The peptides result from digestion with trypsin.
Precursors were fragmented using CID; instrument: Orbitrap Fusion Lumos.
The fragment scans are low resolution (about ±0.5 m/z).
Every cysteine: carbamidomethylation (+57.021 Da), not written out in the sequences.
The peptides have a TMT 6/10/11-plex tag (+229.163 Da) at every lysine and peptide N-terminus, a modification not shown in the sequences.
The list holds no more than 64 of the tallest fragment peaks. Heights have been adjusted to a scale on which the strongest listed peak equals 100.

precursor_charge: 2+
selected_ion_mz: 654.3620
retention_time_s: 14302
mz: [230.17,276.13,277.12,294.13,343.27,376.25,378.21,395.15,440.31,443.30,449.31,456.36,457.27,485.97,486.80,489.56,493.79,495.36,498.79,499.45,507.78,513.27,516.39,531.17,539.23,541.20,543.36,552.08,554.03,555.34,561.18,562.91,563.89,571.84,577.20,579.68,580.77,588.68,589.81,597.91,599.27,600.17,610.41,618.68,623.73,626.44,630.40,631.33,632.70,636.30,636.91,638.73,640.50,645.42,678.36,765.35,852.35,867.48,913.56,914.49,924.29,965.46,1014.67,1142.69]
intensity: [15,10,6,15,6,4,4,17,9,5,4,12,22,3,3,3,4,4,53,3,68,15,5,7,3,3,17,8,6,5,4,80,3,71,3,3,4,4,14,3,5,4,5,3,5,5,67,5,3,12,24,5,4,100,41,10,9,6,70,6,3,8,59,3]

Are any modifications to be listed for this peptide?
No modifications to list.

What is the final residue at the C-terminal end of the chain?
F = phenylalanine.

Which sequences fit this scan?
1) ILSSPWTQF (confidence 99%)

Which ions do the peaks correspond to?
- precursor-H2O++, 645.42
- b6, 913.56
- b4, 630.40
- b7, 1014.67
- y5, 678.36
- y3, 395.15
- b3, 543.36
- y2, 294.13
- b2, 456.36
- y6, 765.35
- y2-H2O, 276.13
- y7, 852.35
- y8, 965.46
- b1, 343.27
- b6 isotope, 914.49
- b4 isotope, 631.33
- y3-NH3, 378.21
- b8, 1142.69